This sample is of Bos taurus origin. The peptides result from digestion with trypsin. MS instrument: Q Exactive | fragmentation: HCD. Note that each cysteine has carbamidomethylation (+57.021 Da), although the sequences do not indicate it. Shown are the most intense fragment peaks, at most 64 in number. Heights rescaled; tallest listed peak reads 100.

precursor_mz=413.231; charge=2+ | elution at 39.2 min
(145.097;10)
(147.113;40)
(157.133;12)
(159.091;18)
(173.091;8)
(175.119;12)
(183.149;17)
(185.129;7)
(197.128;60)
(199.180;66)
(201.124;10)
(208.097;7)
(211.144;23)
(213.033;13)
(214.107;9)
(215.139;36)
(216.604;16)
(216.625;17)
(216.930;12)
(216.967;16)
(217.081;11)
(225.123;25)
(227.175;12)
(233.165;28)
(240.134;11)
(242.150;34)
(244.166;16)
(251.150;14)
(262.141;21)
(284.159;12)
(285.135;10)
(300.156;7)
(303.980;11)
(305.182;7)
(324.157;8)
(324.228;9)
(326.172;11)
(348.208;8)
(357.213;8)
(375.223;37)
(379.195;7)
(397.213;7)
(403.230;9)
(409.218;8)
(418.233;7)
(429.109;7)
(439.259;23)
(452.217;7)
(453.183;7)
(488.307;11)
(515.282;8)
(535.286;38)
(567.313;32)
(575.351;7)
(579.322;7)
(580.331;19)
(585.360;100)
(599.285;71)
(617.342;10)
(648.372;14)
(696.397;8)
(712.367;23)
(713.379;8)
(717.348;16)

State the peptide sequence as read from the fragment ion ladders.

Precursor: m/z 413.231; charge: 2+; neutral mass: 824.447 Da.

y series, reading in from the C-terminus, initial value water plus a proton (19.018):
y1 147.113: +128.095 = K
y3 305.182: +158.069 = possibly A + S, or G + T (order not shown)
y4 452.217: +147.035 = M(+15.99)
y5 599.285: +147.068 = F
y6 712.367: +113.082 = L/I
Between the last y ion and the whole peptide (MH+): 113.09 = L/I

Result: LLFM(+15.99){158.069}K, incomplete where a mass is shown. I and L are not distinguished.

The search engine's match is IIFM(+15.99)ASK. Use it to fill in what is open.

AS accounts for the 158.069 gap (calc. 158.069).
Calculated mass 824.447 Da; observed 824.447 Da.

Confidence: 0.99
Peak annotations:
| m/z | ion |
|---|---|
| 147.113 | y(1) |
| 199.180 | a(2) |
| 227.175 | b(2) |
| 305.182 | y(3) |
| 452.217 | y(4) |
| 535.286 | y(5)-CH4SO |
| 599.285 | y(5) |
| 648.372 | y(6)-CH4SO |
| 712.367 | y(6) |